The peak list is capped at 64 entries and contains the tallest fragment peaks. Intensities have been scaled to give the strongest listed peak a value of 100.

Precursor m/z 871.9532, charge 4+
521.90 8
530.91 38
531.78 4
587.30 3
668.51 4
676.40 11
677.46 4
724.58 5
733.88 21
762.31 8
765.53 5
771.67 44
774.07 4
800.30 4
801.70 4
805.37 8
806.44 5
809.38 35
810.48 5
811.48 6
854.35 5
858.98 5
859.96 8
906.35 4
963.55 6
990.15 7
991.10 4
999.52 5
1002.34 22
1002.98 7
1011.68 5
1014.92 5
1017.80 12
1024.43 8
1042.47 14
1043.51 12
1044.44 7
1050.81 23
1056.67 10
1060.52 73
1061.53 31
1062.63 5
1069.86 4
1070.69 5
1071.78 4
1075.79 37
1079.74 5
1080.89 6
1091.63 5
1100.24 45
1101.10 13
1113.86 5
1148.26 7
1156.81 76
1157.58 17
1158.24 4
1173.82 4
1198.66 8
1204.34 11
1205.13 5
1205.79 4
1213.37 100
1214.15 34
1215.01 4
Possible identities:
#1 IIGIDLGTSNSAASVM(ox)EGNRPVIIPSAEGTTVGGGK	90%
PTMs: oxidation on M16
Error: -1.2 ppm
Share of listed intensity explained: 51%
Backbone bonds with an ion: 8 of 35
Fragment assignments:
530.91 y_12 2+
676.40 y_8
677.46 y_8 iso1
805.37 y_9
806.44 y_9 iso1
963.55 y_11
1002.34 b_20 2+
1042.47 y_12-H2O
1050.81 b_21 2+
1060.52 y_12
1061.53 y_12 iso1
1100.24 b_22 2+
1156.81 b_23 2+
1204.34 b_24-H2O 2+
1213.37 b_24 2+

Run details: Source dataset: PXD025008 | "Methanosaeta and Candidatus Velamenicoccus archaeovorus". The sample: run type: fraction series; organism: Methanosaeta and Candidatus Velamenicoccus archaeovorus (enrichment culture); material: cells; medium: methanogenic medium with limonene as carbon source; extract: 10 000 S pellet (10kS cells); fraction: gel slice 04. The protein sample was treated with trypsin for digestion. MS instrument: LTQ Orbitrap Velos | fragmentation: CID. MS2 resolution: low (0.5 m/z tolerance).